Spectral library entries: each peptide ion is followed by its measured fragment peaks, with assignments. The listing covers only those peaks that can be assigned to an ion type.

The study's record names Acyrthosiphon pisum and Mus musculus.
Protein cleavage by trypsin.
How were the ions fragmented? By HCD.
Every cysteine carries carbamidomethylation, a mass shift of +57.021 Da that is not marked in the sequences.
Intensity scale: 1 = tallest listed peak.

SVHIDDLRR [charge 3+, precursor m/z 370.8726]
- 110.071; 1.00 H immonium
- 112.087; 0.06 R-NH3 immonium
- 158.092; 0.03 y1-NH3+
- 159.113; 0.46 a2+
- 175.119; 0.29 y1+
- 214.142; 0.07 y3-NH3++
- 222.656; 0.71 y3++
- 237.135; 0.03 internal VH
- 251.150; 0.08 internal HI
- 270.193; 0.03 internal LR
- 280.169; 0.08 y4++
- 306.156; 0.05 b3-H2O+
- 308.839; 0.05 y7+++
- 314.193; 0.06 y2-NH3+
- 324.167; 0.07 b3+
- 337.683; 0.06 y5++
- 366.177; 0.03 internal HID
- 394.225; 0.15 y6++
- 427.278; 0.04 y3-NH3+
- 444.304; 0.03 y3+
- 462.754; 0.10 y7++
- 481.204; 0.13 internal HIDD
- 542.303; 0.03 y4-NH3+
- 559.331; 0.03 y4+
- 656.347; 0.03 y5-H2O+
- 657.331; 0.07 y5-NH3+
- 674.358; 0.04 y5+
- 770.416; 0.03 y6-NH3+
Assignment confidence: 0.99

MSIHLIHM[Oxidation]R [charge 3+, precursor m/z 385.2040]
- 110.071; 1.00 H immonium
- 112.087; 0.03 R-NH3 immonium
- 158.092; 0.02 y1-NH3+
- 175.119; 0.20 y1+
- 191.085; 0.08 a2+
- 219.080; 0.03 b2+
- 258.156; 0.11 y2-CH4SO+
- 320.172; 0.14 internal SIH-H2O
- 322.154; 0.04 y2+
- 338.182; 0.25 internal SIH
- 364.234; 0.10 internal IHL
- 379.725; 0.38 y6-CH4SO++
- 395.215; 0.26 y3-CH4SO+
- 411.724; 0.16 y6++
- 451.266; 0.08 internal SIHL
- 459.213; 0.11 y3+
- 508.299; 0.54 y4-CH4SO+
- 572.297; 0.18 y4+
- 621.383; 0.72 y5-CH4SO+
- 685.381; 0.17 y5+
- 758.441; 0.23 y6-CH4SO+
- 822.439; 0.04 y6+
Assignment confidence: 0.99